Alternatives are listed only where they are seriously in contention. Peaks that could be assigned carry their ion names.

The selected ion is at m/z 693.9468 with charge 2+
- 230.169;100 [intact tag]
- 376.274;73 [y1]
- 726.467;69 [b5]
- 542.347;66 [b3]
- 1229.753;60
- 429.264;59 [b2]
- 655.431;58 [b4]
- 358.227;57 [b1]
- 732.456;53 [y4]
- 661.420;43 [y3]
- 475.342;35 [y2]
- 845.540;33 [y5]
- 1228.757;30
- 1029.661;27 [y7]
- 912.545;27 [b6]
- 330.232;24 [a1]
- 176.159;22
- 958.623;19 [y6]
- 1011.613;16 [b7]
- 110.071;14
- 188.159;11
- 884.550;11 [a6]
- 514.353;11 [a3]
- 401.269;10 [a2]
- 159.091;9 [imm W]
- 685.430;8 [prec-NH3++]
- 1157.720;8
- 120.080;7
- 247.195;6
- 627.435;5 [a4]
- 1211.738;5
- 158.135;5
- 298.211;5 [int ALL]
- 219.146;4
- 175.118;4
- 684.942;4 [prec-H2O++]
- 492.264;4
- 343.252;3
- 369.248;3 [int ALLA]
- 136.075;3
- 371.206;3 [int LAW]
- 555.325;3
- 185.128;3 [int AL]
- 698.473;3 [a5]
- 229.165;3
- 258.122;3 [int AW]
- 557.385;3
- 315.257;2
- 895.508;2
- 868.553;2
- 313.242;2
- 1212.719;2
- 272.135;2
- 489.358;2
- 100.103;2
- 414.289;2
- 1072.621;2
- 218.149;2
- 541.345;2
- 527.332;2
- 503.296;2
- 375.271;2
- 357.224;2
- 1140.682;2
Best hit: [TMT6plex]-QALLAWVK[TMT6plex], probability 0.99
PTMs: a TMT 6/10/11-plex tag on the N-terminus and a TMT 6/10/11-plex tag on K8 | Theoretical neutral mass: 1385.8801 Da | Explained intensity: 79% | Bond coverage: 7 of 7 | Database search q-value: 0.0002 | From protein: Calponin-homology (CH) domain-containing protein (NEMVEDRAFT_v1g239614, A7RNL3) | Protein positions: 490-497 | Neutral mass: 1385.879 Da | Order taken from the database: none

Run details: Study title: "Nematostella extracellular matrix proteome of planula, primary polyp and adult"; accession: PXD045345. The origin of the sample is Nematostella vectensis. Enzyme: trypsin. These spectra were measured on Q Exactive.